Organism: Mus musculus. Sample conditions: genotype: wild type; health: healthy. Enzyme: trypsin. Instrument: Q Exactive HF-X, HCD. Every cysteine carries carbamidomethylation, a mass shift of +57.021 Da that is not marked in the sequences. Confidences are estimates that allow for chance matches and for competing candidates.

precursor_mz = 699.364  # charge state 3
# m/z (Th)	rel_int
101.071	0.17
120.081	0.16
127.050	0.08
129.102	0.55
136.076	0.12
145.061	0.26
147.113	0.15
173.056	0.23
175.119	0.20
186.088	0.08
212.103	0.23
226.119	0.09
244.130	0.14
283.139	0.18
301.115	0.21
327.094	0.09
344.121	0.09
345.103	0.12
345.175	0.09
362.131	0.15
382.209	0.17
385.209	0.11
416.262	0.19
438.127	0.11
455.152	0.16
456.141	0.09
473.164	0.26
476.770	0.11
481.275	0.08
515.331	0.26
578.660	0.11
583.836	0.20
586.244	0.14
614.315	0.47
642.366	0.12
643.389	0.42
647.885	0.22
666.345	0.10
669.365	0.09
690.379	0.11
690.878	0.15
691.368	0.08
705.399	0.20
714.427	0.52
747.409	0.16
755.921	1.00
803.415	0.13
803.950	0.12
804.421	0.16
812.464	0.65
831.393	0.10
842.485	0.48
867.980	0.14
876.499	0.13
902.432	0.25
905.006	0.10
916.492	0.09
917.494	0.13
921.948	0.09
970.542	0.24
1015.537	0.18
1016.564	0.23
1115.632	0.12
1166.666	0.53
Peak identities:
* 101.071 = imm Q
* 145.061 = a_2
* 173.056 = b_2
* 175.119 = y_1
* 186.088 = internal-GQ
* 244.130 = internal-DK
* 301.115 = internal-N[Deamidated]GQ
* 327.094 = b_4-H2O
* 345.103 = b_4
* 345.175 = internal-TDK
* 416.262 = y_3
* 455.152 = b_5-H2O
* 456.141 = b_5-NH3
* 473.164 = b_5
* 515.331 = y_4
* 583.836 = y_10 2+
* 586.244 = b_6
* 643.389 = y_5
* 647.885 = y_11 2+
* 705.399 = y_12 2+
* 714.427 = y_6
* 747.409 = y_13-NH3 2+
* 755.921 = y_13 2+
* 803.950 = y_14-NH3 2+
* 812.464 = y_14 2+
* 842.485 = y_7
* 867.980 = y_15-NH3 2+
* 876.499 = y_15 2+
* 905.006 = y_16 2+
* 970.542 = y_8
* 1166.666 = y_10
Top hit: DGN[Deamidated]GQITDKPVQQAQVQIR (confidence 98%)
Modifications: deamidation on N3 | Formula: C87H146N28O32 | Bond coverage: 15 of 18 | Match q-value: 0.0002 | Protein: Desmoglein-2 (Dsg2, O55111) | Species: Mus musculus | Neutral mass: 2095.070 Da | Stretches of unproven order: D1-G2, P10-V11, Q17-I18